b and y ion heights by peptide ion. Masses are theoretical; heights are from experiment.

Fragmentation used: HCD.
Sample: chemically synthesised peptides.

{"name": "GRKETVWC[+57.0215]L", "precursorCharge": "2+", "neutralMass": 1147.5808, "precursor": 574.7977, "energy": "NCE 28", "mz": [132.102, 214.130, 292.133, 342.225, 429.235, 471.267, 478.212, 509.250, 572.315, 671.383, 857.463, 935.466, 1017.493], "RelativeIntensity": [5, 3, 95, 3, 14, 8, 23, 72, 11, 66, 100, 1, 5], "label": ["y1", "b2", "y2", "b3", "b7^2", "b4", "y3", "b8^2", "b5", "b6", "b7", "y7", "b8"]}

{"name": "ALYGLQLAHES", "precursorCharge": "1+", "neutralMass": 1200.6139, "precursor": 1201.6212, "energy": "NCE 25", "mz": [348.192, 372.151, 405.213, 443.188, 518.297, 556.273, 646.356, 684.331, 759.440, 797.415, 830.477, 854.437, 967.536, 1017.500, 1096.579], "RelativeIntensity": [2, 36, 7, 24, 9, 27, 22, 14, 29, 6, 37, 18, 60, 18, 100], "label": ["b3", "y3", "b4", "y4", "b5", "y5", "b6", "y6", "b7", "y7", "b8", "y8", "b9", "y9", "b10"]}

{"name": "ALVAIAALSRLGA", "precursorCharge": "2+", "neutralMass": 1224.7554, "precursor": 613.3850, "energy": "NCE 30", "mz": [147.076, 185.128, 260.160, 284.197, 355.234, 416.262, 468.318, 503.294, 539.355, 610.392, 616.378, 687.415, 723.476, 758.452, 871.536, 942.573, 966.609, 1041.641], "RelativeIntensity": [6, 45, 5, 60, 66, 16, 19, 32, 10, 8, 29, 63, 4, 100, 38, 43, 15, 13], "label": ["y2", "b2", "y3", "b3", "b4", "y4", "b5", "y5", "b6", "b7", "y6", "y7", "b8", "y8", "y9", "y10", "b10", "y11"]}

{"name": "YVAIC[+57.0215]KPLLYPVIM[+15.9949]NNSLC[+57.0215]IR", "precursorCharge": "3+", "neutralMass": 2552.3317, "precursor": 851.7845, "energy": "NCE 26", "mz": [175.119, 263.139, 288.203, 334.176, 447.260, 448.234, 512.239, 529.807, 561.318, 568.781, 607.291, 611.339, 648.350, 659.865, 666.842, 709.399, 735.386, 748.373, 762.393, 765.941, 876.436, 909.984, 945.523, 974.031, 1023.471, 1054.047, 1058.607, 1110.589, 1136.555, 1146.107, 1221.670, 1235.624, 1332.676, 1417.791, 1495.740, 1530.875, 1818.960], "RelativeIntensity": [14, 31, 7, 26, 8, 17, 6, 3, 8, 18, 6, 4, 18, 9, 100, 6, 4, 16, 17, 3, 44, 2, 9, 4, 47, 7, 26, 6, 36, 20, 50, 10, 36, 11, 5, 4, 4], "label": ["y1", "b2", "y2", "b3", "b4", "y3", "y8^2", "b9^2", "y4", "y9^2", "b5", "b10^2", "y5", "b11^2", "y11^2", "b12^2", "b6", "y12^2", "y6", "b13^2", "y7", "y15^2", "b8", "y16^2", "y8", "y17^2", "b9", "y18^2", "y9", "y19^2", "b10", "y10", "y11", "b12", "y12", "b13", "y15"]}

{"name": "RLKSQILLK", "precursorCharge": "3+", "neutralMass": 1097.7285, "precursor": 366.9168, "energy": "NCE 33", "mz": [147.113, 187.144, 243.163, 260.197, 270.192, 307.193, 363.735, 373.281, 398.287, 420.277, 485.319, 486.365, 613.378, 701.456, 726.462, 839.546], "RelativeIntensity": [100, 3, 21, 52, 55, 9, 31, 29, 42, 8, 8, 16, 55, 6, 54, 20], "label": ["y1", "y3^2", "b4^2", "y2", "b2", "b5^2", "b6^2", "y3", "b3", "b7^2", "b4", "y4", "b5", "y6", "b6", "b7"]}